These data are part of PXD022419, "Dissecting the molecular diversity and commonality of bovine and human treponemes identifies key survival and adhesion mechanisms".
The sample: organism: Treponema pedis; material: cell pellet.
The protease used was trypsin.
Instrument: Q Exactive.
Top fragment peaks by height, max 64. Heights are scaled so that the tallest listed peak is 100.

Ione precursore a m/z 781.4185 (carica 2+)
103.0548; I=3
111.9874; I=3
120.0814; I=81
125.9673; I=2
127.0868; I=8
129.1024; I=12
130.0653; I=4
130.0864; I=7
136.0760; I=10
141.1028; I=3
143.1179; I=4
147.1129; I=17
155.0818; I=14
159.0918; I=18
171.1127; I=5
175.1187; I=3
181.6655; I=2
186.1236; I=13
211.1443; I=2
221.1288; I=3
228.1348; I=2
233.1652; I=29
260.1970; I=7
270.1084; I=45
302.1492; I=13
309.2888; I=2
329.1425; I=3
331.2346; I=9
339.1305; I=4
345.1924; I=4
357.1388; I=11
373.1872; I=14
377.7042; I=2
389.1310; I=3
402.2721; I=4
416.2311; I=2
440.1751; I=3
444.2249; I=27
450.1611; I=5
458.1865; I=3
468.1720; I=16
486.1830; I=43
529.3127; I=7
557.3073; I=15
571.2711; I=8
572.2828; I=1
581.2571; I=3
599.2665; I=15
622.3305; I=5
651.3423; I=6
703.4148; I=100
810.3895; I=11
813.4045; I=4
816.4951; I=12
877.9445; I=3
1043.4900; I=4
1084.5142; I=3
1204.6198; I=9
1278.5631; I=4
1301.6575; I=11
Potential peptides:
#1 FIPGDSEIPGFAALK: almost certain, 99%
Chemical formula: C74H112N16O21; Calculated monoisotopic mass: 1560.8188 Da; Error: +2.3 ppm; Explained intensity: 73%; Bond coverage: 8 of 14; Neutral mass: 1560.822 Da
Matched peaks:
  147.1129 y1
  260.1970 y2
  331.2346 y3
  402.2721 y4
  703.4148 y7
  816.4951 y8
  1204.6198 y12
  651.3423 y13 2+
  129.1024 y1-H2O
  130.0864 y1-NH3
  233.1652 a2
  127.0868 int. PG-CO
  155.0818 int. PG
  211.1443 int. IP
  270.1084 int. PGD
  302.1492 int. PGF
  357.1388 int. PGDS
  373.1872 int. PGFA
  389.1310 int. GDSE
  444.2249 int. PGFAA
  486.1830 int. PGDSE
  557.3073 int. PGFAAL
  599.2665 int. PGDSEI
  120.0814 F immonium